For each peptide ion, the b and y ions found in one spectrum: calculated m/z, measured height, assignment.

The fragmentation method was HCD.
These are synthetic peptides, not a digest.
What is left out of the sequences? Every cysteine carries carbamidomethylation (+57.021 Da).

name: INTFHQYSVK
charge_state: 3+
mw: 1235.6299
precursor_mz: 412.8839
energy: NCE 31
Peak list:
{147.113, 843} y1,
{228.134, 208} b2,
{246.181, 250} y2,
{329.182, 42} b3,
{333.213, 270} y3,
{381.201, 989} y6 2+,
{454.735, 458} y7 2+,
{496.277, 437} y4,
{505.259, 552} y8 2+,
{562.280, 749} y9 2+,
{624.335, 572} y5,
{761.394, 999} y6,
{908.462, 406} y7

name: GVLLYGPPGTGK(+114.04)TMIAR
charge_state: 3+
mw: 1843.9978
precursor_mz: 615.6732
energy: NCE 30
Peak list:
{157.097, 120} b2,
{175.119, 100} y1,
{246.156, 20} y2,
{270.181, 300} b3,
{383.265, 70} b4,
{490.281, 30} y4,
{573.308, 160} y10 2+,
{591.328, 60} y5,
{621.835, 999} y11 2+,
{650.346, 390} y12 2+,
{731.877, 230} y13 2+,
{788.419, 80} y14 2+,
{844.961, 20} y15 2+,
{890.488, 80} y7,
{991.535, 30} y8,
{1048.557, 70} y9,
{1145.609, 250} y10

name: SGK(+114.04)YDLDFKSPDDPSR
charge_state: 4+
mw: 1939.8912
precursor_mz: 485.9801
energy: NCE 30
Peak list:
{145.061, 80} b2,
{175.119, 90} y1,
{180.106, 190} y3 2+,
{237.619, 20} y4 2+,
{262.151, 120} y2,
{333.148, 70} b5 2+,
{343.659, 70} y6 2+,
{359.204, 999} y3,
{387.199, 260} b3,
{447.204, 20} b7 2+,
{451.222, 170} y8 2+,
{474.231, 230} y4,
{524.757, 250} y9 2+,
{550.262, 80} b4,
{582.270, 390} y10 2+,
{589.258, 80} y5,
{638.812, 120} y11 2+,
{665.289, 280} b5,
{686.310, 559} y6,
{696.326, 80} y12 2+,
{773.342, 649} y7,
{777.857, 60} y13 2+,
{778.373, 90} b6,
{893.400, 20} b7,
{901.437, 70} y8

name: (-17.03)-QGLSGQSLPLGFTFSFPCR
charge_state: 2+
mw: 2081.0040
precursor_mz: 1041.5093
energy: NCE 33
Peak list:
{175.119, 70} y1,
{282.145, 90} b3,
{335.150, 20} y2,
{369.177, 210} b4,
{426.198, 100} b5,
{432.202, 460} y3,
{554.257, 170} b6,
{579.271, 120} y4,
{641.289, 170} b7,
{664.826, 30} y11 2+,
{666.303, 120} y5,
{721.368, 10} y12 2+,
{754.373, 20} b8,
{813.371, 70} y6,
{851.426, 10} b9,
{914.419, 130} y7,
{1061.487, 50} y8,
{1118.509, 160} y9,
{1231.593, 30} y10,
{1328.646, 999} y11,
{1441.730, 60} y12,
{1528.762, 80} y13

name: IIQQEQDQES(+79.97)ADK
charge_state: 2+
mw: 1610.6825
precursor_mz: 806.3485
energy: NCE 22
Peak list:
{147.113, 30} y1,
{227.175, 190} b2,
{262.140, 70} y2,
{355.234, 360} b3,
{483.293, 120} b4,
{500.175, 120} y4,
{612.335, 160} b5,
{629.218, 70} y5,
{693.264, 999} y11 2+,
{740.394, 130} b6,
{749.807, 130} y12 2+,
{855.421, 80} b7,
{872.303, 230} y7,
{1000.362, 120} y8,
{1112.522, 110} b9,
{1129.405, 240} y9,
{1257.463, 170} y10,
{1465.584, 60} b12

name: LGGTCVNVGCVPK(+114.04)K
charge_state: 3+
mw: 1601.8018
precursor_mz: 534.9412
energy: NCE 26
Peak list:
{147.113, 30} y1,
{171.113, 50} b2,
{228.134, 20} b3,
{243.655, 70} y3 2+,
{293.190, 20} y4 2+,
{373.205, 40} y5 2+,
{389.251, 40} y2,
{401.716, 60} y6 2+,
{451.250, 40} y7 2+,
{486.303, 999} y3,
{489.213, 80} b5,
{508.271, 30} y8 2+,
{557.805, 10} y9 2+,
{585.372, 190} y4,
{588.281, 90} b6,
{637.821, 30} y10 2+,
{702.324, 280} b7,
{716.855, 70} y12 2+,
{745.403, 370} y5,
{801.392, 70} b8,
{802.424, 519} y6,
{858.414, 60} b9,
{901.492, 70} y7,
{1015.535, 50} y8,
{1018.444, 80} b10,
{1114.604, 10} y9,
{1117.513, 10} b11

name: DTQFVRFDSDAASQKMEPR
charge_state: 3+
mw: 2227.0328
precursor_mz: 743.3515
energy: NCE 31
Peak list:
{175.119, 80} y1,
{217.082, 80} b2,
{272.172, 999} y2,
{330.679, 70} y5 2+,
{345.140, 90} b3,
{394.708, 20} y6 2+,
{401.214, 100} y3,
{438.224, 150} y7 2+,
{473.742, 80} y8 2+,
{492.209, 50} b4,
{505.241, 10} b8 2+,
{509.261, 160} y9 2+,
{532.255, 350} y4,
{548.757, 10} b9 2+,
{591.277, 20} b5,
{606.270, 70} b10 2+,
{610.290, 40} y11 2+,
{641.789, 40} b11 2+,
{660.350, 250} y5,
{677.307, 20} b12 2+,
{747.378, 30} b6,
{788.408, 120} y6,
{819.389, 30} y14 2+,
{868.923, 30} y15 2+,
{875.440, 180} y7,
{894.447, 20} b7,
{914.420, 20} b16 2+,
{942.457, 90} y16 2+,
{946.477, 70} y8,
{978.941, 80} b17 2+,
{1006.486, 40} y17 2+,
{1009.474, 50} b8,
{1017.515, 30} y9,
{1096.506, 30} b9,
{1211.533, 140} b10,
{1282.570, 60} b11,
{1353.607, 60} b12,
{1440.639, 20} b13,
{1568.698, 20} b14

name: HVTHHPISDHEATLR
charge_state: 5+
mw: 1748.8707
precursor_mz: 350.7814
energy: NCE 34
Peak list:
{175.119, 999} y1,
{204.772, 50} b5 3+,
{237.135, 649} b2,
{288.203, 599} y2,
{306.654, 400} b5 2+,
{338.182, 250} b3,
{355.180, 50} b6 2+,
{363.698, 450} y6 2+,
{389.251, 450} y3,
{421.212, 50} y7 2+,
{460.288, 599} y4,
{464.728, 200} y8 2+,
{475.241, 500} b4,
{512.752, 250} b9 2+,
{589.330, 450} y5,
{612.300, 150} b5,
{726.389, 50} y6

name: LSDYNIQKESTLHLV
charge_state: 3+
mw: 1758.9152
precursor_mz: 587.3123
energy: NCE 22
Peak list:
{118.086, 10} y1,
{201.123, 280} b2,
{231.170, 40} y2,
{316.150, 40} b3,
{368.229, 30} y3,
{463.769, 60} y8 2+,
{479.214, 10} b4,
{481.313, 20} y4,
{527.798, 30} y9 2+,
{546.272, 50} b9 2+,
{582.361, 20} y5,
{584.340, 40} y10 2+,
{589.788, 20} b10 2+,
{593.257, 20} b5,
{641.362, 90} y11 2+,
{669.393, 50} y6,
{706.341, 10} b6,
{722.893, 160} y12 2+,
{765.383, 100} b13 2+,
{780.407, 879} y13 2+,
{798.436, 30} y7,
{821.925, 10} b14 2+,
{823.923, 999} y14 2+,
{834.399, 20} b7

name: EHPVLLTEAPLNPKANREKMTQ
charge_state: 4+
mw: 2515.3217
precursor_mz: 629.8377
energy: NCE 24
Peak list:
{147.076, 314} y1,
{248.124, 37} y2,
{267.109, 426} b2,
{395.727, 37} b7 2+,
{460.248, 92} b8 2+,
{463.230, 19} b4,
{495.766, 37} b9 2+,
{509.608, 351} y13 3+,
{533.287, 130} y14 3+,
{576.314, 166} b5,
{601.819, 130} y10 2+,
{609.984, 111} y16 3+,
{647.679, 37} y17 3+,
{658.841, 92} y11 2+,
{685.374, 55} y18 3+,
{689.398, 185} b6,
{706.383, 37} b13 2+,
{715.383, 92} y12 2+,
{750.747, 611} y20 3+,
{763.909, 999} y13 2+,
{790.446, 74} b7,
{790.758, 37} b21 3+,
{799.428, 296} y14 2+,
{863.949, 185} y15 2+,
{914.473, 204} y16 2+,
{919.488, 130} b8,
{971.015, 55} y17 2+,
{990.525, 92} b9,
{1027.557, 92} y18 2+

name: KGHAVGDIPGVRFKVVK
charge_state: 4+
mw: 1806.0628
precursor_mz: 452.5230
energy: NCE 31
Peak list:
{147.113, 250} y1,
{162.095, 20} b3 2+,
{186.124, 10} b2,
{197.614, 40} b4 2+,
{246.181, 160} y2,
{247.148, 60} b5 2+,
{275.658, 20} b6 2+,
{323.183, 160} b3,
{333.172, 210} b7 2+,
{343.890, 270} y9 3+,
{345.250, 30} y3,
{389.714, 40} b8 2+,
{394.220, 260} b4,
{466.806, 90} y8 2+,
{493.288, 30} b5,
{515.332, 999} y9 2+,
{554.326, 10} b16 3+,
{560.330, 20} y16 3+,
{571.874, 200} y10 2+,
{629.388, 50} y11 2+,
{657.898, 320} y12 2+,
{665.337, 190} b7,
{707.432, 30} y13 2+,
{731.917, 20} b14 2+,
{742.951, 10} y14 2+,
{778.421, 30} b8,
{932.604, 10} y8,
{1029.657, 60} y9

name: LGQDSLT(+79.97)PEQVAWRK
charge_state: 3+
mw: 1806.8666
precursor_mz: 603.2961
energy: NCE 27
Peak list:
{147.113, 90} y1,
{171.113, 220} b2,
{299.171, 150} b3,
{303.214, 60} y2,
{394.232, 50} y6 2+,
{414.198, 100} b4,
{507.280, 460} y8 2+,
{560.330, 130} y4,
{597.787, 90} y9 2+,
{654.329, 70} y10 2+,
{659.399, 100} y5,
{697.845, 400} y11 2+,
{755.359, 569} y12 2+,
{787.457, 130} y6,
{847.898, 999} y14 2+,
{1013.553, 290} y8

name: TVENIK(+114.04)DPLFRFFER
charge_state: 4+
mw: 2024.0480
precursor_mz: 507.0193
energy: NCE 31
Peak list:
{175.119, 50} y1,
{201.123, 140} b2,
{330.166, 10} b3,
{371.206, 60} y8 3+,
{444.209, 40} b4,
{451.230, 60} y3,
{490.261, 30} y10 3+,
{507.780, 80} y7 2+,
{527.956, 50} y11 3+,
{556.306, 999} y8 2+,
{565.970, 20} y12 3+,
{608.985, 20} y13 3+,
{613.819, 290} y9 2+,
{642.007, 20} y14 3+,
{734.888, 190} y10 2+,
{791.430, 60} y11 2+,
{848.452, 30} y12 2+,
{912.973, 10} y13 2+

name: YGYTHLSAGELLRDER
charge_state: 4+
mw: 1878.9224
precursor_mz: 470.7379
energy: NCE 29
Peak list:
{175.119, 50} y1,
{221.092, 70} b2,
{304.162, 360} y2,
{311.635, 20} b5 2+,
{401.233, 40} y6 2+,
{465.916, 230} y12 3+,
{494.265, 50} y8 2+,
{499.599, 210} y13 3+,
{529.783, 90} y9 2+,
{553.953, 80} y14 3+,
{572.960, 599} y15 3+,
{573.299, 999} y10 2+,
{622.262, 30} b5,
{629.841, 410} y11 2+,
{698.371, 190} y12 2+,
{748.894, 90} y13 2+